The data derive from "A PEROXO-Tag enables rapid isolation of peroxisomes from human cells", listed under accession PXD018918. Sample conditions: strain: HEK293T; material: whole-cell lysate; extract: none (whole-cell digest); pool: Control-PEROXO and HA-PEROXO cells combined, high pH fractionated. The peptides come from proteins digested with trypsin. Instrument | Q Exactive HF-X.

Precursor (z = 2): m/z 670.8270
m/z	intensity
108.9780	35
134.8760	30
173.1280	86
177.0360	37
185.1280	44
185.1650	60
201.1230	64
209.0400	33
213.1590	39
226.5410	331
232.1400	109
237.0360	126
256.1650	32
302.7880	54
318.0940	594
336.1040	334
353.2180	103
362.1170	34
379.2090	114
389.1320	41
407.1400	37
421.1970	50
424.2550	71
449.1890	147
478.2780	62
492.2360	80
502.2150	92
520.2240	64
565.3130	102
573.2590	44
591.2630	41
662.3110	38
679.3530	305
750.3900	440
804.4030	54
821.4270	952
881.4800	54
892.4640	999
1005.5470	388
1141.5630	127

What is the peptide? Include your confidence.
#1 C(mmts)SVLAAANSVFGR (confidence 0.99)

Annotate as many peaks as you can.
y9 at 892.46, y8 at 821.43, b3-H2O at 318.09, y7 at 750.39, y10 at 1005.55, b3 at 336.10, y6 at 679.35, b4 at 449.19, b2 at 237.04, y3 at 379.21, y2 at 232.14, y5 at 565.31, b5-H2O at 502.22, b5 at 520.22, y4 at 478.28, internal-VL-CO at 185.17, y8-NH3 at 804.40, a4 at 421.20, internal-LA at 185.13, b6 at 591.26, internal-VL at 213.16, a2 at 209.04, internal-LAA at 256.17